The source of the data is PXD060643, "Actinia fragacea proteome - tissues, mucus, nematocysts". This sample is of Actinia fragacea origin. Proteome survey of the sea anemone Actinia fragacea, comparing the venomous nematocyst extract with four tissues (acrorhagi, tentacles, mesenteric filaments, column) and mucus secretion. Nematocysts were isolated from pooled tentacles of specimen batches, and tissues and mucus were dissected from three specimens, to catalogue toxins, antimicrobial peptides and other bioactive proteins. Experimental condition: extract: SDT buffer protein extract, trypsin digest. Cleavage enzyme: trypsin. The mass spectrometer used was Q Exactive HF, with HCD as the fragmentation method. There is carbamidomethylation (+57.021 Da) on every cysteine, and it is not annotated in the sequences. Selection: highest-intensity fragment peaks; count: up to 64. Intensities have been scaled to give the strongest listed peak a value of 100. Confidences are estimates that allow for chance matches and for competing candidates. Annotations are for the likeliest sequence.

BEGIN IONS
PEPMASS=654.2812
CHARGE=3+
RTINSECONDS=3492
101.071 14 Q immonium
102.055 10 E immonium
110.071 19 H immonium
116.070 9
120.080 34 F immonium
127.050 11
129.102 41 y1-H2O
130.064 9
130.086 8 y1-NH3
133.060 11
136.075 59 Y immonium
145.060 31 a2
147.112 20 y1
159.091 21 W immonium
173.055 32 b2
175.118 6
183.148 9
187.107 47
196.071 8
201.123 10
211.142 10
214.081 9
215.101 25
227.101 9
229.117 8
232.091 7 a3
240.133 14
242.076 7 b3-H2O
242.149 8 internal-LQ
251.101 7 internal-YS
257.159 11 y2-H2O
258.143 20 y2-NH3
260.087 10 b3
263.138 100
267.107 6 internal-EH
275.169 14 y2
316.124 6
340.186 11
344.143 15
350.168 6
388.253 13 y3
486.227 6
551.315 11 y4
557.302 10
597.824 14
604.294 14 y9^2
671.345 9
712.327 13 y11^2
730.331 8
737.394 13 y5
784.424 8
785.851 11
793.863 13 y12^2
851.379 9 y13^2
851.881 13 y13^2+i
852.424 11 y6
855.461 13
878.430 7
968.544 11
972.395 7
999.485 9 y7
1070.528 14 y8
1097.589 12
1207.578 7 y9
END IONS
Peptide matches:
1. DGSDYSEHAFDWYLQK (high, 99%)
Modified residues: none
Chemical formula: C89H117N21O30
Monoisotopic mass: 1959.8275 Da
Error: -2.9 ppm
Matched intensity: 54%
Bond coverage: 13 of 15
From protein: Uncharacterized protein LOC116290039 (LOC116290039, A0A6P8H8X8)
Observed mass: 1959.822 Da
Cleavage: one end was not made by the enzyme